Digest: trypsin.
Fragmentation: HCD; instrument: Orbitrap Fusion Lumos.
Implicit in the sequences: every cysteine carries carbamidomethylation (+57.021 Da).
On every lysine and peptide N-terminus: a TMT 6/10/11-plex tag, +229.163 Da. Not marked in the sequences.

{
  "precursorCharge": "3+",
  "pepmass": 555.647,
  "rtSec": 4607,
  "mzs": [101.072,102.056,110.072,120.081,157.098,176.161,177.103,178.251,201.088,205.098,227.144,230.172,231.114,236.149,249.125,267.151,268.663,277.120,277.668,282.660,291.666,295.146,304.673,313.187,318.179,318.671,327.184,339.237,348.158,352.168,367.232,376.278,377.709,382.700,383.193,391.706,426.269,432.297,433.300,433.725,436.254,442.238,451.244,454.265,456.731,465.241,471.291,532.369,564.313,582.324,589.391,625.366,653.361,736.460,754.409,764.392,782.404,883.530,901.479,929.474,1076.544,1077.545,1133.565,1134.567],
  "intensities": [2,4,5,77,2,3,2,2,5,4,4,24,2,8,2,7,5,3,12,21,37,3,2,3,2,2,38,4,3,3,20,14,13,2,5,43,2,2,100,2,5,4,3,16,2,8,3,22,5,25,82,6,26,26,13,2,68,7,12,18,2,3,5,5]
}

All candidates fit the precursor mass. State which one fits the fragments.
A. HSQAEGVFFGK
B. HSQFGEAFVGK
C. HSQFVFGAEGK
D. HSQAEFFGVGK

Answer: D
b and y ion matches: 11 for A, 8 for B, 6 for C and 18 for D.

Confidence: 99%
Fragment assignments: 376.278: y(1) | 433.300: y(2) | 532.369: y(3) | 589.391: y(4) | 736.460: y(5) | 883.530: y(6) | 367.232: b(1) | 454.265: b(2) | 582.324: b(3) | 291.666: b(3)^2 | 653.361: b(4) | 327.184: b(4)^2 | 782.404: b(5) | 391.706: b(5)^2 | 929.474: b(6) | 465.241: b(6)^2 | 1076.544: b(7) | 1133.565: b(8) | 436.254: b(2)-H2O | 564.313: b(3)-H2O | 282.660: b(3)-H2O^2 | 318.179: b(4)-H2O^2 | 318.671: b(4)-NH3^2 | 764.392: b(5)-H2O | 382.700: b(5)-H2O^2 | 383.193: b(5)-NH3^2 | 456.731: b(6)-NH3^2 | 339.237: a(1) | 426.269: a(2) | 625.366: a(4) | 754.409: a(5) | 901.479: a(6) | 157.098: GV internal | 177.103: FG-CO internal | 201.088: AE internal | 205.098: FG internal | 249.125: EF-CO internal | 267.151: FF-CO internal | 277.120: EF internal | 295.146: FF internal | 348.158: AEF internal | 352.168: FFG internal | 101.072: immonium Q | 102.056: immonium E | 110.072: immonium H | 120.081: immonium F | 230.172: whole tag | 1077.545: b(7) 13C | 1134.567: b(8) 13C